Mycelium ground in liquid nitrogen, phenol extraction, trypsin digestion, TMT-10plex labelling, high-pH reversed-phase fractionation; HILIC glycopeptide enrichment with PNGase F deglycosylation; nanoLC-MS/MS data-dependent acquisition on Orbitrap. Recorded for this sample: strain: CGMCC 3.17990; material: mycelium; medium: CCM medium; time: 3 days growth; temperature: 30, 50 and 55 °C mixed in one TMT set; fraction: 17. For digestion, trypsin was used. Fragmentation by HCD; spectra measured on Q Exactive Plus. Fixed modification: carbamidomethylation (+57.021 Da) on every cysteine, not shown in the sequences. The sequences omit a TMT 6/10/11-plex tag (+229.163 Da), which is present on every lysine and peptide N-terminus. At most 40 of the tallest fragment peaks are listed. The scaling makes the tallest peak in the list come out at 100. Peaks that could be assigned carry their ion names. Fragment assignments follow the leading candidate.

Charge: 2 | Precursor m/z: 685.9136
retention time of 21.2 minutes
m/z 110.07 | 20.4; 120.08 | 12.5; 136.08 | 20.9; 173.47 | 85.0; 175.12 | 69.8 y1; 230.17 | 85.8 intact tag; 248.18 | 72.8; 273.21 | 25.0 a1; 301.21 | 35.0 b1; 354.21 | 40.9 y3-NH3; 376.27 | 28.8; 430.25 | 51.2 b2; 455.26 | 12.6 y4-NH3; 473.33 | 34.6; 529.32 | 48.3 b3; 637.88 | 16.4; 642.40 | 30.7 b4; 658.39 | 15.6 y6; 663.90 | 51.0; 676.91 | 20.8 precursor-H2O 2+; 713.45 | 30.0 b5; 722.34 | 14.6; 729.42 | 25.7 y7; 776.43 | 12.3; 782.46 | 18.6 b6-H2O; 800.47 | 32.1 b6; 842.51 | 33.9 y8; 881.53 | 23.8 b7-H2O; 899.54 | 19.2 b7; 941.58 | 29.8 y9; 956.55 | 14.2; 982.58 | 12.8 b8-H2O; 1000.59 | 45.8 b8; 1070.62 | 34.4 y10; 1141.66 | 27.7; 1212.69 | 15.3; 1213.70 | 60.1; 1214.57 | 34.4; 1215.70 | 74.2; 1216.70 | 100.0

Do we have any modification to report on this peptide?
No modification to report.

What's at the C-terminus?
The residue is arginine (R).

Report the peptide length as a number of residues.
A total of 11 residues.

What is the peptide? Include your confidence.
AEVLASVTPVR - very strong, 99%

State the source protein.
Uncharacterized protein (CTHT_0025180, G0S5W6, Chaetomium thermophilum), residues 648 to 658.